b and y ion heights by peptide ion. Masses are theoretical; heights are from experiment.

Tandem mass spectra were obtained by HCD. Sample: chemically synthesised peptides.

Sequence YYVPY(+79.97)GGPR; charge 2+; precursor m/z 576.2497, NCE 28
```text
327.134 (0.510) (b2)
363.652 (0.450) (y6++)
386.215 (0.020) (y4)
413.186 (0.150) (y7++)
426.202 (0.030) (b3)
629.244 (0.030) (y5)
726.297 (1.000) (y6)
825.365 (0.260) (y7)
988.429 (0.030) (y8)
```

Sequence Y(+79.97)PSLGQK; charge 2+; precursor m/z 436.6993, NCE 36
```text
147.113 (0.340) (y1)
275.171 (0.180) (y2)
315.184 (0.470) (y6++)
332.193 (0.600) (y3)
341.090 (0.440) (b2)
428.122 (0.160) (b3)
445.277 (0.350) (y4)
532.309 (1.000) (y5)
629.362 (0.380) (y6)
```

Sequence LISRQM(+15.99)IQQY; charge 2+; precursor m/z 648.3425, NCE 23
```text
182.081 (0.100) (y1)
227.175 (0.190) (b2)
310.140 (0.430) (y2)
314.207 (0.030) (b3)
373.205 (0.040) (b6++)
429.747 (0.050) (b7++)
438.198 (0.150) (y3)
470.309 (0.060) (b4)
493.776 (0.330) (b8++)
535.258 (0.040) (y8++)
551.282 (0.040) (y4)
557.805 (0.910) (b9++)
591.800 (0.030) (y9++)
598.367 (0.040) (b5)
698.318 (0.030) (y5)
745.403 (0.170) (b6)
826.376 (0.020) (y6)
858.487 (0.640) (b7)
982.477 (0.040) (y7)
986.545 (1.000) (b8)
1069.510 (0.380) (y8)
1114.604 (0.080) (b9)
```

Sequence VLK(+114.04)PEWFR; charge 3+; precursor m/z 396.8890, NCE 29
```text
175.119 (0.200) (y1)
213.160 (0.130) (b2)
228.152 (0.040) (b3++)
322.187 (0.260) (y2)
341.200 (0.010) (b5++)
367.685 (0.200) (y5++)
455.298 (0.150) (b3)
488.754 (0.100) (y6++)
508.267 (0.510) (y3)
637.309 (0.320) (y4)
734.362 (1.000) (y5)
```

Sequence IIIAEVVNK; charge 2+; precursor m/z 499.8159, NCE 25
```text
227.175 (0.520) (b2)
261.156 (0.040) (y2)
340.259 (0.050) (b3)
360.224 (0.040) (y3)
386.732 (0.090) (y7++)
411.297 (0.010) (b4)
443.274 (0.020) (y8++)
459.293 (0.040) (y4)
588.335 (0.090) (y5)
659.372 (0.300) (y6)
772.456 (1.000) (y7)
885.540 (0.060) (y8)
```

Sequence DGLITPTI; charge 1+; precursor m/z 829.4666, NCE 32
```text
132.102 (0.020) (y1)
173.056 (0.010) (b2)
233.150 (0.330) (y2)
286.140 (0.410) (b3)
330.202 (1.000) (y3)
399.224 (0.100) (b4)
431.250 (0.360) (y4)
500.271 (0.140) (b5)
597.324 (0.020) (b6)
```